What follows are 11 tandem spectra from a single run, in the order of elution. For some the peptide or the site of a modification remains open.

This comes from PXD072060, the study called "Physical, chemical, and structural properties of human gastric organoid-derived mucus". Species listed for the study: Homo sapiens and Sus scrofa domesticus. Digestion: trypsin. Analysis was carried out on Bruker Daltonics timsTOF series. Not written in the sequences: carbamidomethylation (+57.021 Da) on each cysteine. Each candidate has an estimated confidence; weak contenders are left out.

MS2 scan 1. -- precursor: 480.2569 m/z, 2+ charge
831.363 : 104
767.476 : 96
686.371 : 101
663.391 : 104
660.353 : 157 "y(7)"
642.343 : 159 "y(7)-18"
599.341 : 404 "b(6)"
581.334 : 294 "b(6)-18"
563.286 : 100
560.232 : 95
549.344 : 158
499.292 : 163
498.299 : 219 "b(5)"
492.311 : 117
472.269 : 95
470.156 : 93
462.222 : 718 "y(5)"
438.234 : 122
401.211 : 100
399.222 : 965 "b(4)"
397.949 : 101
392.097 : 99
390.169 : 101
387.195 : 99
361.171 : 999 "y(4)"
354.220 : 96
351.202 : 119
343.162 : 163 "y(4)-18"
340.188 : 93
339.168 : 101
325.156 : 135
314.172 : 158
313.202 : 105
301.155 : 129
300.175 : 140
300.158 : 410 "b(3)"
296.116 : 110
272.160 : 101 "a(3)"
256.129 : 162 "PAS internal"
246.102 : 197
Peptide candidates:
1. DALVVTPASS, 90%
Elemental formula: C41H70N10O16
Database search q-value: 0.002

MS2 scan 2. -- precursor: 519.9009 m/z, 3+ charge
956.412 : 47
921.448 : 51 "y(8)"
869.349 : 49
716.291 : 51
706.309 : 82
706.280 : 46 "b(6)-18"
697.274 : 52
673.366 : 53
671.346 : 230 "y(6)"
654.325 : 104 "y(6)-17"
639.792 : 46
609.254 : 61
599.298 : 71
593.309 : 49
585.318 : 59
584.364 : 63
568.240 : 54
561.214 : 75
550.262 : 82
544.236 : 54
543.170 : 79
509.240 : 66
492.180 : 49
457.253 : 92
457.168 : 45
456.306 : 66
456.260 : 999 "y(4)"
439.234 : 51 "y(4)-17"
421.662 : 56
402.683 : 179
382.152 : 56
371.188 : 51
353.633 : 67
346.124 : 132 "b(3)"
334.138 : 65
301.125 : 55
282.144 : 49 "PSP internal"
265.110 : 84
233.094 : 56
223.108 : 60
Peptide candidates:
1. DETYQSYSQPSPR, 90%
Elemental formula: C66H96N18O26
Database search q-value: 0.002

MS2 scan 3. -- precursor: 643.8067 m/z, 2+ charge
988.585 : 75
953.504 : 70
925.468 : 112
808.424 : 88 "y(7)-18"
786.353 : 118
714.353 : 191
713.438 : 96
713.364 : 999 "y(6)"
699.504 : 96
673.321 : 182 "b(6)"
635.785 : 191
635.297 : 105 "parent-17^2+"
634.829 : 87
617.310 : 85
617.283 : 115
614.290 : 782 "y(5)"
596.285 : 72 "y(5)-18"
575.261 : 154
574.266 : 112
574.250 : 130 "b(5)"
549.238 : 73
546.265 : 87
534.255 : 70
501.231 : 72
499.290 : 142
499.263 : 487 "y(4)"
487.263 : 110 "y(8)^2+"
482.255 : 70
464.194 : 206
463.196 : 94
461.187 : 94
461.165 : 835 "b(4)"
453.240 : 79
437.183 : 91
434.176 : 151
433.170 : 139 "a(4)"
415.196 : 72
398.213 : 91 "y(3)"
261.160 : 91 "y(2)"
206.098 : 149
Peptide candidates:
1. [Gln->pyro-Glu]-QDSFLVDTHNK, 99%
Elemental formula: C56H83N15O20
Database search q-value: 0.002

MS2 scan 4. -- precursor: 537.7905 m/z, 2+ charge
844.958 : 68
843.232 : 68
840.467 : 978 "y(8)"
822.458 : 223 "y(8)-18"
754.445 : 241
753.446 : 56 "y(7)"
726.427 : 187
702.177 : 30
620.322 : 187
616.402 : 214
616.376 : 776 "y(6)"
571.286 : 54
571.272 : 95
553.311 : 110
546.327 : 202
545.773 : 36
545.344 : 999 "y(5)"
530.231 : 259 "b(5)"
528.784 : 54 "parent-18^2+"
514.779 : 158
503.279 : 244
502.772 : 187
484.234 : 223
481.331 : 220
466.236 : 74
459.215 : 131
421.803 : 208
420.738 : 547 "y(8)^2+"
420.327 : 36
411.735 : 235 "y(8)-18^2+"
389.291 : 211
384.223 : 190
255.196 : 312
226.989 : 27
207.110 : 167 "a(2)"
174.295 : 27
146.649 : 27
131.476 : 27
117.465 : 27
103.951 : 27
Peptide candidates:
1. AYSHAVSLAR, 90%
Elemental formula: C47H75N15O14
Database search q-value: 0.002

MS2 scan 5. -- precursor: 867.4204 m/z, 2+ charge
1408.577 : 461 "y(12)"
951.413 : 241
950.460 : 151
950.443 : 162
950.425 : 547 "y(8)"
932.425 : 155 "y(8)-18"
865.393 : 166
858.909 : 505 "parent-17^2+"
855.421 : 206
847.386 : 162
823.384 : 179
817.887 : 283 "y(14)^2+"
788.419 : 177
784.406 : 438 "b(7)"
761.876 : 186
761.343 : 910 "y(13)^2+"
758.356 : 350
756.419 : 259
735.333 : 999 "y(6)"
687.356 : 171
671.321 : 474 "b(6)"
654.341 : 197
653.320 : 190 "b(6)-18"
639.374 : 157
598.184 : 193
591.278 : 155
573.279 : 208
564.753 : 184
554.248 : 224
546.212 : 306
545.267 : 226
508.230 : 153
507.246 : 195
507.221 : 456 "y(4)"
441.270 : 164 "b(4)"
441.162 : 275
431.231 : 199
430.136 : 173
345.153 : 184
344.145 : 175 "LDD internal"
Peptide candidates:
1. VLLDDDLSQDIECAK, 99%
Elemental formula: C72H120N18O29S
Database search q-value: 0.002

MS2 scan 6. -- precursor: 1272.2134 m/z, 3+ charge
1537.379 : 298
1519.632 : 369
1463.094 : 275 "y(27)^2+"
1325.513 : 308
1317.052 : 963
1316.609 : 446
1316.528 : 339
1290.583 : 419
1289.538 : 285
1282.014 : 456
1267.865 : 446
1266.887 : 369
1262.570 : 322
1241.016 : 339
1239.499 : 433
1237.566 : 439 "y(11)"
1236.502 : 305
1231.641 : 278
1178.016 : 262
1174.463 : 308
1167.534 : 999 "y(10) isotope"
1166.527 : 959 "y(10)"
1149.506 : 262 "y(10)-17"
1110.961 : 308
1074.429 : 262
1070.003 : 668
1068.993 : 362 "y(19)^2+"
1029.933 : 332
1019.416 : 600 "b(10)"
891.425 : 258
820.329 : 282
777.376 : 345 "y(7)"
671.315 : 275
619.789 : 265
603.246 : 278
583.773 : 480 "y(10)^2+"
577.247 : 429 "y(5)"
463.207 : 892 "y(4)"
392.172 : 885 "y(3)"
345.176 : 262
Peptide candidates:
1. VPGSSQSCSEGCGPAGCPVCLAEETAPYESLNACGR, 90%
Elemental formula: C152H240N46O59S5
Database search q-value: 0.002

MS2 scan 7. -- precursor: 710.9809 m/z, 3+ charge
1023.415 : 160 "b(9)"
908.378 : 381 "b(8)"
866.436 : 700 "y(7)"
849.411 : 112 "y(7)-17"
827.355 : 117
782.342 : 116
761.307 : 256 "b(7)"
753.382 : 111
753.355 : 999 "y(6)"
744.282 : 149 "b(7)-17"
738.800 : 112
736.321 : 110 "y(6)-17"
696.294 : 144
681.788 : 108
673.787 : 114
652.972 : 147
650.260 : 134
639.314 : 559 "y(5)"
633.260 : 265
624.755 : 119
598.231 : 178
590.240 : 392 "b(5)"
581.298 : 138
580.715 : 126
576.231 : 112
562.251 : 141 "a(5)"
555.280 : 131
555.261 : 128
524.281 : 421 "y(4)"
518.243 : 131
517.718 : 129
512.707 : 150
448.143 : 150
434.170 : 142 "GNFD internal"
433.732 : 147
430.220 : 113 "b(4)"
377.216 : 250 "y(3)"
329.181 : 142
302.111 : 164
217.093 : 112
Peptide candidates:
1. VCGLCGNFDGNALNDFTTR, 99%
Elemental formula: C88H135N27O31S2
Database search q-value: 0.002

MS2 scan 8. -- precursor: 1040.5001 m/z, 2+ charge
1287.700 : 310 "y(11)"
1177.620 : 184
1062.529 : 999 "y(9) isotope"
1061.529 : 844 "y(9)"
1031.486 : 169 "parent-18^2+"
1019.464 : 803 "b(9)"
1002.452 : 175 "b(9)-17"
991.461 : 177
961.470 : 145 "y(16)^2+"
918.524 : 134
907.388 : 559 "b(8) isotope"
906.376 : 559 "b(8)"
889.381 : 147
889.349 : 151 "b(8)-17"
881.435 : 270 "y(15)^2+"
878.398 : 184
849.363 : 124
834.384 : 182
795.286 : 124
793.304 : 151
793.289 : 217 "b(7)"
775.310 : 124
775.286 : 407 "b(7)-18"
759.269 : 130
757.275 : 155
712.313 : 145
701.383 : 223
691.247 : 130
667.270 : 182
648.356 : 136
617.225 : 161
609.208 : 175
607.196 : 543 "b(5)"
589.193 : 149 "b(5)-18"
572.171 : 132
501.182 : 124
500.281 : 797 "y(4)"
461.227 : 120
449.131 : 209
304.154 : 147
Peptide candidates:
1. GTCQCSVILPDTTFPVER, 90%
Elemental formula: C88H142N24O30S2
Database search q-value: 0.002

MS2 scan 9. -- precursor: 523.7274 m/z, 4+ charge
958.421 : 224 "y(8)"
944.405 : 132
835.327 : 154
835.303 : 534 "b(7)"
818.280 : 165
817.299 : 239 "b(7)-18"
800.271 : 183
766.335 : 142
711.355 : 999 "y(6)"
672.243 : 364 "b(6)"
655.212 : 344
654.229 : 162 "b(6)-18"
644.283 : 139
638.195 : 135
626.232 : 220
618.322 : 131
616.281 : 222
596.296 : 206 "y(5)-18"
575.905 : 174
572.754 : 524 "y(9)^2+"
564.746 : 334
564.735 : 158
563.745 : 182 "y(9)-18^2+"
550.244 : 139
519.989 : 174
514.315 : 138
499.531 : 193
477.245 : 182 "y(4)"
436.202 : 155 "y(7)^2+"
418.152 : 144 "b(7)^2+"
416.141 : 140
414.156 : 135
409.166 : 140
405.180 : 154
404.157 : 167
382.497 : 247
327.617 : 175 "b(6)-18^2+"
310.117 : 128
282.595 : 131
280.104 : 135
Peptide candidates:
1. CSGHETYLWSCPHSGWK, 90%
Elemental formula: C92H126N26O27S2
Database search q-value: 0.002

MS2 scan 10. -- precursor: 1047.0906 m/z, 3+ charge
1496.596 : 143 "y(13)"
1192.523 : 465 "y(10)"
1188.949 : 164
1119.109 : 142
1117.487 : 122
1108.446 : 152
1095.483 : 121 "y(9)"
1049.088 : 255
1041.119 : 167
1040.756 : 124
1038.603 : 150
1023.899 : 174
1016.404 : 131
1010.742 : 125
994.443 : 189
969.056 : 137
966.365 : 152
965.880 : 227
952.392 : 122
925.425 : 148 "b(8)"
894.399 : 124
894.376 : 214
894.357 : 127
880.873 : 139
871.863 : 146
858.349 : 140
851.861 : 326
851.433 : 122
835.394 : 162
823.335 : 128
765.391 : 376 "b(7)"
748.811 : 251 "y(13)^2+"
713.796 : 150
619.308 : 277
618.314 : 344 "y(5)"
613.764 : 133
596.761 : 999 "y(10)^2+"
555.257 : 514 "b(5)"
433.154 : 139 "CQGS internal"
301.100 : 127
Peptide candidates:
1. VPGWDPLCWDECQGSCPTCSEDNLEK, 90%
Elemental formula: C130H191N35O48S4
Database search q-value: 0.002

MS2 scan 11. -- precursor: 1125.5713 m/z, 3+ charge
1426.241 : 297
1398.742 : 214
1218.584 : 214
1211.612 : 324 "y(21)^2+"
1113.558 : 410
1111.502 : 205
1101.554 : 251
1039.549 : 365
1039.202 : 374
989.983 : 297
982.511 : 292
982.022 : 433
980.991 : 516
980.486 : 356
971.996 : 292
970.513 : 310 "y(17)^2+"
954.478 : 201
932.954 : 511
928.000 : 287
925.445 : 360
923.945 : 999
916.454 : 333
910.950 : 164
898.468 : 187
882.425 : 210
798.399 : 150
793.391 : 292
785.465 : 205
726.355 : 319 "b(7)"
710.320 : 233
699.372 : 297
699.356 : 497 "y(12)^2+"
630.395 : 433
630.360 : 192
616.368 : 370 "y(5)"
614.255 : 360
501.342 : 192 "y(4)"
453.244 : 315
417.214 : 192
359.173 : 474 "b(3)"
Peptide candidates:
1. NFPPAQAGGLYTMSSQLTLPVEQCPADQILK, 60%
2. something else, 40%